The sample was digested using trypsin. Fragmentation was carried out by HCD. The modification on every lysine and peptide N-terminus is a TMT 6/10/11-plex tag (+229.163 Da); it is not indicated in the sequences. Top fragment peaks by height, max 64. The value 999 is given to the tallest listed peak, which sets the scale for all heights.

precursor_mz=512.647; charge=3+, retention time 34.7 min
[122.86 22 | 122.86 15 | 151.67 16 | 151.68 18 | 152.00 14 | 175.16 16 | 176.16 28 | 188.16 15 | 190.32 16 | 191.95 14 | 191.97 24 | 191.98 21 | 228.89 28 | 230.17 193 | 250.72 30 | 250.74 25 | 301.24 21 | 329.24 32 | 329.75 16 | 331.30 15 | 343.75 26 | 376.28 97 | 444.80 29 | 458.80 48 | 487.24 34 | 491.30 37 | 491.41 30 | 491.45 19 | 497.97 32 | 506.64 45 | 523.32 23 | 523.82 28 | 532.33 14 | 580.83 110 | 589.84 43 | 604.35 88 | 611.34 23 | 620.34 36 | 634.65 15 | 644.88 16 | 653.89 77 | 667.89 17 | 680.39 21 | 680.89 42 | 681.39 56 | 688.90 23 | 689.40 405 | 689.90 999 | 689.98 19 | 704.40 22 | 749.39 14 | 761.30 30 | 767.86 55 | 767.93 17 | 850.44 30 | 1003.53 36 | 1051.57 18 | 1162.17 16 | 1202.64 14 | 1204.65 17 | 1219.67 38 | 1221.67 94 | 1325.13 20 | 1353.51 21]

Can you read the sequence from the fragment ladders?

Precursor record: m/z 512.647 | charge 3+ | neutral mass 1534.919 Da.

The y ladder begins at 19.018 (water plus a proton) and is read from the C-terminus:
y1 376.28: +357.26 = K(+229.16)
y2 491.30: +115.02 = D
y3 620.34: +129.04 = E
y4 749.39: +129.05 = E
y5 850.44: +101.05 = T
Intact peptide (MH+) less the final y ion: 685.49 = a gap that could be K(+229.16) + V, after taking off the terminal +229.16

From these steps alone: <gap 685.49>TEEDK.

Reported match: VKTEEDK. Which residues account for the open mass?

(tmt)-VK(tmt) weighs 685.489, for the gap of 685.49.
Its calculated mass is 1534.918 Da, and the precursor gives 1534.919.

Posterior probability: 99%
What each peak is: 376.28 [y1], 491.30 [y2], 620.34 [y3], 749.39 [y4], 850.44 [y5], 604.35 [y6^2], 329.24 [b1], 343.75 [b2^2], 458.80 [b4^2], 523.32 [b5^2], 580.83 [b6^2], 301.24 [a1], 506.64 [prec-H2O^3], 230.17 [intact tag], 523.82 [b5^2 isotope]